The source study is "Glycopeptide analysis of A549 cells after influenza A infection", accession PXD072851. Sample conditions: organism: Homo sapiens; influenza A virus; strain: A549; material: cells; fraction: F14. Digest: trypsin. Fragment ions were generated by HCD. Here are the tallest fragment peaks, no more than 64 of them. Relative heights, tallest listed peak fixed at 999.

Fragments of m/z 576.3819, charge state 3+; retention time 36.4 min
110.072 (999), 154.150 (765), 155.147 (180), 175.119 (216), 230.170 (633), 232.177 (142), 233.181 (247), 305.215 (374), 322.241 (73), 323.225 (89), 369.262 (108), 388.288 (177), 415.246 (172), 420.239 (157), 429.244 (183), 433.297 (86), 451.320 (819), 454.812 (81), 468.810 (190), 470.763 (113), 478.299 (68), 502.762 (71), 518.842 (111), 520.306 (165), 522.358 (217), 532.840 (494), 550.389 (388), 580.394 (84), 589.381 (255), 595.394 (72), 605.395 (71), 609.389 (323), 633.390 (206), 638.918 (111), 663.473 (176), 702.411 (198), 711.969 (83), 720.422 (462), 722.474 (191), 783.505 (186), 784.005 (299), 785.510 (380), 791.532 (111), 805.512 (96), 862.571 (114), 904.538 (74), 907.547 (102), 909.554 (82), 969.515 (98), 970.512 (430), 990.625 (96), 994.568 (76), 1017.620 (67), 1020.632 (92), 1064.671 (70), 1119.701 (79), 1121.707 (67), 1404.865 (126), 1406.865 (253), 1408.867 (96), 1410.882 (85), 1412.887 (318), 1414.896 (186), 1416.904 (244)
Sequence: [+304.2071]-K[+304.2071]QAQIVK[+304.2071]
Chance of being right: 0.99
Molecular formula: C60[13C]21H142N14[15N]6O19 | Monoisotopic mass: 1726.1287 Da | Precursor mass error: -2.8 ppm | Stretches of unproven order: none
Ion assignments: 305.215 intact tag | 369.262 b1²⁺ | 451.320 y1 | 468.810 b3²⁺ | 532.840 b4²⁺ | 550.389 y2 | 589.381 b5²⁺ | 638.918 b6²⁺ | 663.473 y3 | 791.532 y4 | 862.571 y5 | 990.625 y6 | 1064.671 b4